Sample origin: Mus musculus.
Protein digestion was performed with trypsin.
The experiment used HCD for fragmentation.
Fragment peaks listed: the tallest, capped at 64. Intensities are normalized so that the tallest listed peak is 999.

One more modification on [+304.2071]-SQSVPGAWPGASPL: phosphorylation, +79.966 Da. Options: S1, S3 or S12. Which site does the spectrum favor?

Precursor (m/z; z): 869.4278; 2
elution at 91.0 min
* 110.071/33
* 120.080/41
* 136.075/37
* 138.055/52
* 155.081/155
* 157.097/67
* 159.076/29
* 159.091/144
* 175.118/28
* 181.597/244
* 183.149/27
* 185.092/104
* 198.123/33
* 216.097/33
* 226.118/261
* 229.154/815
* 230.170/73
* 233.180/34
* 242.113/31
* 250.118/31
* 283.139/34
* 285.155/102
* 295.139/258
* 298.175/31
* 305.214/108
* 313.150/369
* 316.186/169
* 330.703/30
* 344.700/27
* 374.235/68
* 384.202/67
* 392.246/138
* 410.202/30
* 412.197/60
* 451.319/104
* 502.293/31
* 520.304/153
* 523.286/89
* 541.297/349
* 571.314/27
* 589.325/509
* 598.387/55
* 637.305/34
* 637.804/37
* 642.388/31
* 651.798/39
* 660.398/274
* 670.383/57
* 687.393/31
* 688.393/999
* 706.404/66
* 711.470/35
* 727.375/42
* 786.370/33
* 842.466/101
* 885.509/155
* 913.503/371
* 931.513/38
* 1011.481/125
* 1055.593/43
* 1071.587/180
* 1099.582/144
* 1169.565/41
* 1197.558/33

The signal assigned to b1 at 392.246 and b2 at 520.304 is compatible with S3 and not with S1. The evidence from y3 at 316.186, y6 at 541.297 and b7 at 1011.481 fits S3 and not S12. The location is S3: [+304.2071]-SQS[+79.9663]VPGAWPGASPL.

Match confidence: firm
Assignments: internal-PG = 155.081; internal-SP-28 = 157.097; internal-AS = 159.076; imm(W) = 159.091; internal-SP = 185.092; internal-GAS = 216.097; internal-PGA = 226.118; y2 = 229.154; y3-18 = 298.175; whole tag = 305.214; internal-PGAS = 313.150; y3 = 316.186; b1 = 392.246; internal-PGASP = 410.202; internal-PGAW = 412.197; b2-18 = 502.293; b2 = 520.304; y6-18 = 523.286; y6 = 541.297; b3-98 = 589.325; b4-98 = 688.393; y7 = 727.375; b4 = 786.370; b6-98 = 842.466; b7-98 = 913.503; b7 = 1011.481; b8-98 = 1099.582; a8 = 1169.565; b8 = 1197.558